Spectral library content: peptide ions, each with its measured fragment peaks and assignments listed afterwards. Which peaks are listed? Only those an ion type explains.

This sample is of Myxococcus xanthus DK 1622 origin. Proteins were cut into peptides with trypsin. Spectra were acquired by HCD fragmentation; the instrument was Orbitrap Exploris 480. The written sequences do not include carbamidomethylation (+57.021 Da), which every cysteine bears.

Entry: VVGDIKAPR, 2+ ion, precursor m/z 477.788
(255.147, 10) "y2-NH3"
(272.172, 55) "y2"
(292.698, 12) "y5^2"
(343.212, 15) "y3"
(378.722, 48) "y7^2"
(428.258, 45) "y8^2"
(471.303, 20) "y4"
(584.388, 28) "y5"
(756.437, 100) "y7"
(855.508, 14) "y8"
ID confidence: very high, 99%